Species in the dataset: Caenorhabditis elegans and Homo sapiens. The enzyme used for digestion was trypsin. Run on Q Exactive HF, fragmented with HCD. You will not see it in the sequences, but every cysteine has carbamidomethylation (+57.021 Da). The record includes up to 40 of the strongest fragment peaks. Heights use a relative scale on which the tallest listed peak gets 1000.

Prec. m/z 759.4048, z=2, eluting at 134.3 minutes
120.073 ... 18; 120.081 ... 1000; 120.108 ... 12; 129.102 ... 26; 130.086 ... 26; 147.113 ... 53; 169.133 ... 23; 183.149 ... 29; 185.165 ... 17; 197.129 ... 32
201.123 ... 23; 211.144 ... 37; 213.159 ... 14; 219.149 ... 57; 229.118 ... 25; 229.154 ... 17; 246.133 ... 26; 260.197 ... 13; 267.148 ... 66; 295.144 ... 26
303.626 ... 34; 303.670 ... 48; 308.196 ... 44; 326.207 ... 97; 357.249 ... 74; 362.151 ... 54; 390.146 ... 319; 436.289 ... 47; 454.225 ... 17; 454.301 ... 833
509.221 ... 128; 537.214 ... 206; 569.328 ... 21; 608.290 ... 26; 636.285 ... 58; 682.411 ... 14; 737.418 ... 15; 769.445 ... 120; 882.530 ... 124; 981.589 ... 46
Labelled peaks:
y(1): 147.113
y(2): 260.197
y(3): 357.249
y(4): 454.301
y(5): 569.328
y(6): 682.411
y(7): 769.445
y(8): 882.530
y(9): 981.589
b(3): 390.146
b(4): 537.214
b(5): 636.285
y(1)-H2O: 129.102
y(1)-NH3: 130.086
y(4)-H2O: 436.289
a(3): 362.151
a(4): 509.221
a(5): 608.290
int. PI-CO: 183.149
int. VI-CO: 185.165
int. IS: 201.123
int. PI: 211.144
int. VI: 213.159
int. LD: 229.118
int. FF-CO: 267.148
int. FF: 295.144
int. PPI: 308.196
immonium F: 120.081
Shortlist:
1. [-17.0265]-QMFFVISLDPPIK	99%
Mods: cyclisation to pyroglutamate on the N-terminus; Calculated monoisotopic mass: 1516.8000 Da; Mass error: -3.2 ppm; Explained intensity: 90%; Bond coverage: 10 of 12; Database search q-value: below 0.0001; From protein: FACT complex subunit SSRP1 (SSRP1, Q08945); Location: 252-264; Species: Homo sapiens; Measured neutral mass: 1516.795 Da